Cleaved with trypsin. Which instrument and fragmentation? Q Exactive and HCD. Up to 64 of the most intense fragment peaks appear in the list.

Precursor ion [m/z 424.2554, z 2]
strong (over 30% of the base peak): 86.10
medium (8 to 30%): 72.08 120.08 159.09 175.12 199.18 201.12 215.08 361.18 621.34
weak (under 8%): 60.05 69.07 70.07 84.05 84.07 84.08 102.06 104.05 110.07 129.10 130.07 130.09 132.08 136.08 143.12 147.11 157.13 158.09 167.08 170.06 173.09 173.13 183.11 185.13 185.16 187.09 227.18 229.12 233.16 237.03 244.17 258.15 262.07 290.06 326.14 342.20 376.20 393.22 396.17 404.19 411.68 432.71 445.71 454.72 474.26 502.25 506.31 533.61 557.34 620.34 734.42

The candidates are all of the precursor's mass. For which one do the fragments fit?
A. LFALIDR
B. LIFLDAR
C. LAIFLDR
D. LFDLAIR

LIFLDAR, choice B. Matched b and y ions by option: 2 for A, 6 for B, 3 for C and 2 for D.

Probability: 95%
Labelled peaks: y1 at 175.12 | y3 at 361.18 | y4 at 474.26 | y5 at 621.34 | y6 at 734.42 | b2 at 227.18 | y1-NH3 at 158.09 | a2 at 199.18 | int. LD-CO at 201.12 | int. LD at 229.12 | L/I immonium at 86.10 | F immonium at 120.08